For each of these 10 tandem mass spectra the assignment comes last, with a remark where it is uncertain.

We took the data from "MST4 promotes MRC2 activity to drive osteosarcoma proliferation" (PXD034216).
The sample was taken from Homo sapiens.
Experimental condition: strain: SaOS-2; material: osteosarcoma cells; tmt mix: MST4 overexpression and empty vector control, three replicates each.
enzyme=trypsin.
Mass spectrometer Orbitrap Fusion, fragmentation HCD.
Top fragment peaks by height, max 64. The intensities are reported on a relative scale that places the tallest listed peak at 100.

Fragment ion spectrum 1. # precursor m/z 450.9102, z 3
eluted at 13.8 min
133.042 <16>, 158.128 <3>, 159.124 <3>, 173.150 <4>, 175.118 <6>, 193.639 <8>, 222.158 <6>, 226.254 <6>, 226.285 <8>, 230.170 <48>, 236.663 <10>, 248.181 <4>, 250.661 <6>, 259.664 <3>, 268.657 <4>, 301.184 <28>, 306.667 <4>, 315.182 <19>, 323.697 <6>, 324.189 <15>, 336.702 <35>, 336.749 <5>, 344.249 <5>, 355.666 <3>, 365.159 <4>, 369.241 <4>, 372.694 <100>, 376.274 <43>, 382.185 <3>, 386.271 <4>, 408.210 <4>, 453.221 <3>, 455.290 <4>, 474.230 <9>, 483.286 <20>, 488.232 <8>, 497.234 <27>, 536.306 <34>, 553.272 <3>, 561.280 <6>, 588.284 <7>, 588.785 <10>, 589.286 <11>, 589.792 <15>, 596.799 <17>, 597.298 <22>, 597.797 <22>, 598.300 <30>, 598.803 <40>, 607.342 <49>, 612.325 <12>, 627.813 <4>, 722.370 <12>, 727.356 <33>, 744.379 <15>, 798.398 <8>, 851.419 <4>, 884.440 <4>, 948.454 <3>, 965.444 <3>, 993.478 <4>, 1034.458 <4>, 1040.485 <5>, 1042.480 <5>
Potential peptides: unassigned

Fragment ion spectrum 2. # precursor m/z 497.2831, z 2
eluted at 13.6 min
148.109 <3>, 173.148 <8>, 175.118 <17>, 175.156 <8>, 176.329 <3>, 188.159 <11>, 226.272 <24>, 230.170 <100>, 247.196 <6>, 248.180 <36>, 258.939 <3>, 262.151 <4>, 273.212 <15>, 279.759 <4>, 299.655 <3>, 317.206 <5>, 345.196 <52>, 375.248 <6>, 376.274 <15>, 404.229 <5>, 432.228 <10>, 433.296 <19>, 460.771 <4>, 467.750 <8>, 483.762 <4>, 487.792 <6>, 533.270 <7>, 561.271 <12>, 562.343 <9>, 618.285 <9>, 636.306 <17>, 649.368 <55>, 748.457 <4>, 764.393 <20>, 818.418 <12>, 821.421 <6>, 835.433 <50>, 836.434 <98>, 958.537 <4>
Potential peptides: none found

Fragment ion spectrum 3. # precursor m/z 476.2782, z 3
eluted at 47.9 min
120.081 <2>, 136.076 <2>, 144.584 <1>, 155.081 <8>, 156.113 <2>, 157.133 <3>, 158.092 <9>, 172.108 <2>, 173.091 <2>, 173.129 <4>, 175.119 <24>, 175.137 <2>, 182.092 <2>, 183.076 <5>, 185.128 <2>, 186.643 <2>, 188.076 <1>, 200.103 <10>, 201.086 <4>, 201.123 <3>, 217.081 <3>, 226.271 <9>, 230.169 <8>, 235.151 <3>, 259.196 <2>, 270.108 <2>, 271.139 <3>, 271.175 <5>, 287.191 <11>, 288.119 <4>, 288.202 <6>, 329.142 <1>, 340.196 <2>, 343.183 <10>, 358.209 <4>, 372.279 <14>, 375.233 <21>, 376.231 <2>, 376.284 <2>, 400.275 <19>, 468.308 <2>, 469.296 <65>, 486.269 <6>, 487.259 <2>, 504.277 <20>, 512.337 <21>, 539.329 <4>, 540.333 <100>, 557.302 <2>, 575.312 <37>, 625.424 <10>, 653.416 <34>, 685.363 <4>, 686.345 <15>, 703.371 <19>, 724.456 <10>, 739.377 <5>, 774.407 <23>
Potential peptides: unknown

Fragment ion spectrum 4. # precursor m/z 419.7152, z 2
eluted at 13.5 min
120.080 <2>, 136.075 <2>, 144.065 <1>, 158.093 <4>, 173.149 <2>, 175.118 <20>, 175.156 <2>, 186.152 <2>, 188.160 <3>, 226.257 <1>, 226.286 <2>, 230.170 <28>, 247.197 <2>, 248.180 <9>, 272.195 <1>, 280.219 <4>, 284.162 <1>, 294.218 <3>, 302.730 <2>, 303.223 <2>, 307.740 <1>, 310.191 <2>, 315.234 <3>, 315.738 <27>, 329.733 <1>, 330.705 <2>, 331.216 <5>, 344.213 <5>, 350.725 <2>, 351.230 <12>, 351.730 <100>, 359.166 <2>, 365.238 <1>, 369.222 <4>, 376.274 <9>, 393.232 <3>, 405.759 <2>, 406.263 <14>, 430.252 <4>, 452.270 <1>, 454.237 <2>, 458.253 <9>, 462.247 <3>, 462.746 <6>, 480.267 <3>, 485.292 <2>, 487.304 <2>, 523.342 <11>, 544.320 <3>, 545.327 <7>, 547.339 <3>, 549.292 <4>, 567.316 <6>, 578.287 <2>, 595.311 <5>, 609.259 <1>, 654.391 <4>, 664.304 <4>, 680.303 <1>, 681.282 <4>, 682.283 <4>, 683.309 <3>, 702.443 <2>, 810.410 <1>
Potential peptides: no peptide assigned

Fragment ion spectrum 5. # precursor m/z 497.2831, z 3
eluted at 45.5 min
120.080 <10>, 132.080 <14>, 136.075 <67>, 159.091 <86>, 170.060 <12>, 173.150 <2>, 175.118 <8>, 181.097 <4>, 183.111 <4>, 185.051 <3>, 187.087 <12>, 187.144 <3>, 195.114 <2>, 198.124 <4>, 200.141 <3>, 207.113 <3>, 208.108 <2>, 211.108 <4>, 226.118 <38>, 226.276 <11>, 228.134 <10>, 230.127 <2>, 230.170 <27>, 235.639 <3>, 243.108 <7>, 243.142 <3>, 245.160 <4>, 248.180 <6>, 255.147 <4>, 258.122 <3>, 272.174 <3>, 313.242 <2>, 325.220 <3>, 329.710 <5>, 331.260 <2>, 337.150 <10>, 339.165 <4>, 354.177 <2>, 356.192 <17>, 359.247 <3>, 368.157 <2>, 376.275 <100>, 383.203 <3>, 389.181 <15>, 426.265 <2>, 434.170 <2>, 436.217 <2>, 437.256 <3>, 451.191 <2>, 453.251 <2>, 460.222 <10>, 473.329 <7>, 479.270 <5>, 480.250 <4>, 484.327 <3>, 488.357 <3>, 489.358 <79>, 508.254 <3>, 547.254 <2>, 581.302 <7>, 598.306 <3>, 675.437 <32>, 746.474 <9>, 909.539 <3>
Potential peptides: not identified

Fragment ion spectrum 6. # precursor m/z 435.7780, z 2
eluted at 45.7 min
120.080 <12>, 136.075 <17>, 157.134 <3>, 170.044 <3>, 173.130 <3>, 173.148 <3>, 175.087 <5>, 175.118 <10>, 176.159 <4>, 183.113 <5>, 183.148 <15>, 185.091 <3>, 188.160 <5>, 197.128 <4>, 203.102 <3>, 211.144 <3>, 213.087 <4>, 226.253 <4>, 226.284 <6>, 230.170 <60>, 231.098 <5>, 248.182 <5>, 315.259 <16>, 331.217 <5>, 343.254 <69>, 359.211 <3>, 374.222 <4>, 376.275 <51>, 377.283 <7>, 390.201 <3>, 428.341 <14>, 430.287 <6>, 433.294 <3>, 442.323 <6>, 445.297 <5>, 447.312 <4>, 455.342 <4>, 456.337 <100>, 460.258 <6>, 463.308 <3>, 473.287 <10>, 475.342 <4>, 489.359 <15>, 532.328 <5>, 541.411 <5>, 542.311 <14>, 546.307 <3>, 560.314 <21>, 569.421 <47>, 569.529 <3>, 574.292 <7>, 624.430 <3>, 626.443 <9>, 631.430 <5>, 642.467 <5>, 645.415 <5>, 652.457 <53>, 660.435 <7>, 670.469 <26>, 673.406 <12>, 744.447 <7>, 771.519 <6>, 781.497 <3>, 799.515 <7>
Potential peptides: unidentified

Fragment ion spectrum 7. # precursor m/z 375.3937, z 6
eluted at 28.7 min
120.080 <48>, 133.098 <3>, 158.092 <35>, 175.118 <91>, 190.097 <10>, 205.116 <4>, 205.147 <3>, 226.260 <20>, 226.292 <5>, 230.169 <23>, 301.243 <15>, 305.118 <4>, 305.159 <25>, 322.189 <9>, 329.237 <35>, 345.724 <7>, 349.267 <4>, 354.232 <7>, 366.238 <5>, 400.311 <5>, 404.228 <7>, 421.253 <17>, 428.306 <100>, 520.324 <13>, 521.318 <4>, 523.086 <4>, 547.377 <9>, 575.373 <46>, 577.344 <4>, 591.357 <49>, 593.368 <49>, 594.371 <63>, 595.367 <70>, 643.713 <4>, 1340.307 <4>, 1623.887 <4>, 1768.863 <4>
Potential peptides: unidentified

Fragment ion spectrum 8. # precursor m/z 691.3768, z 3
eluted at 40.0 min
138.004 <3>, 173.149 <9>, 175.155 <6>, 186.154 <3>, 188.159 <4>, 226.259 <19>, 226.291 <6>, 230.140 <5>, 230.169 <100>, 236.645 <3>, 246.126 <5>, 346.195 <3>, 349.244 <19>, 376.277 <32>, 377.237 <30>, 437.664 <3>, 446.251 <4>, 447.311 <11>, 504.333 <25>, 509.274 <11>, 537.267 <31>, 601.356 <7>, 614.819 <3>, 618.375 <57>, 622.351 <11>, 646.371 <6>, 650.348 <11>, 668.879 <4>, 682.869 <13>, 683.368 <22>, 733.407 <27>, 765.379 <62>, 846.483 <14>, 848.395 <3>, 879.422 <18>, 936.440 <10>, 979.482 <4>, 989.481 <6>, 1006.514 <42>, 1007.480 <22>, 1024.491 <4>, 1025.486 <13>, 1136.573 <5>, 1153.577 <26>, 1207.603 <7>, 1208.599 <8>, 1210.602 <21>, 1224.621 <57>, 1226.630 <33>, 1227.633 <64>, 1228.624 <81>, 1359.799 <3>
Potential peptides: none found

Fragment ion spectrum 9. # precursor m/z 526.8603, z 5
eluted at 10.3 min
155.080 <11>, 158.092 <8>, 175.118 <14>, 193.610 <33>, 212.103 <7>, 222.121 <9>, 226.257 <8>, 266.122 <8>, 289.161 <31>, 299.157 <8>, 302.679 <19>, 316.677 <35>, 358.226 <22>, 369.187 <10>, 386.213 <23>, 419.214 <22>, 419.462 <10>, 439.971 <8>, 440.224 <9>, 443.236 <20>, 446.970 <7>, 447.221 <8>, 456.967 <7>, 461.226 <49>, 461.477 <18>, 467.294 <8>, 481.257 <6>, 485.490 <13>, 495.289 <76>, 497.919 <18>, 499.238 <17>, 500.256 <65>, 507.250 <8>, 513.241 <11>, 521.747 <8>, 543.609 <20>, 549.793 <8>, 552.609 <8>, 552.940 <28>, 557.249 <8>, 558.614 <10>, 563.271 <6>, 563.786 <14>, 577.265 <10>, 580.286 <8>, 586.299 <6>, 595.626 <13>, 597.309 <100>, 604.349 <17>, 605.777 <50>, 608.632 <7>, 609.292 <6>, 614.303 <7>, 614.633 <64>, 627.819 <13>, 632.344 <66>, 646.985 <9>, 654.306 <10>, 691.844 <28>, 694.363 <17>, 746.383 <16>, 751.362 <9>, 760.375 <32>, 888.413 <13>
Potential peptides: no peptide assigned

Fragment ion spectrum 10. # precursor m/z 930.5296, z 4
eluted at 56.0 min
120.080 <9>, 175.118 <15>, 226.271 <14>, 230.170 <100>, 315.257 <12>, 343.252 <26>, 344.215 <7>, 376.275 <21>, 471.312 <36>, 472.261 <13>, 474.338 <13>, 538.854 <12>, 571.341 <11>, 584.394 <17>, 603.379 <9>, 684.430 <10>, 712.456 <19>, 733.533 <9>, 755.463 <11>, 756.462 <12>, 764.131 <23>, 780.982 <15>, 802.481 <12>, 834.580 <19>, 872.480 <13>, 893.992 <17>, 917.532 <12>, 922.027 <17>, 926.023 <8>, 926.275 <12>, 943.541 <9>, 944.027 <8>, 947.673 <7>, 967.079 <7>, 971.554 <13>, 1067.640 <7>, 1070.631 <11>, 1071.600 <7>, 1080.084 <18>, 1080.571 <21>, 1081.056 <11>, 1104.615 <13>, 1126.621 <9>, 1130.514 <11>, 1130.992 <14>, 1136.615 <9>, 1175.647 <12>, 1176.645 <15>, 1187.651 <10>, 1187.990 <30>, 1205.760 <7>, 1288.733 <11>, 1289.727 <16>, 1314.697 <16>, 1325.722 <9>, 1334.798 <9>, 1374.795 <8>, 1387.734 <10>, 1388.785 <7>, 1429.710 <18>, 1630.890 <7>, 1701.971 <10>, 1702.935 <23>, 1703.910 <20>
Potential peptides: not identified